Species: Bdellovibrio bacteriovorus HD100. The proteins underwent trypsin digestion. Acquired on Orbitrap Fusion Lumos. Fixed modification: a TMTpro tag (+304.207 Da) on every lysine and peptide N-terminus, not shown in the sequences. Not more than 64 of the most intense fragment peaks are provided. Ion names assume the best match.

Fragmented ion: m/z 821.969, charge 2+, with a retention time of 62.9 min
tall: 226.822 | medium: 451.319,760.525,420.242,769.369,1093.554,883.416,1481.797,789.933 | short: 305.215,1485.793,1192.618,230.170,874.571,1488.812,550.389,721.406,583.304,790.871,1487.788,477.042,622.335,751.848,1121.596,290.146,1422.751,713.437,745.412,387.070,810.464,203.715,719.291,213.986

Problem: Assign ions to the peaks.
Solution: 451.319 y_1, 550.389 y_2, 760.525 y_4, 874.571 y_5, 420.242 b_1, 583.304 b_2, 769.369 b_4, 883.416 b_5, 1093.554 b_7, 1192.618 b_8, 305.215 whole tag

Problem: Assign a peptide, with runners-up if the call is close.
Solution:
1. DYADNPLVK	secure, 99%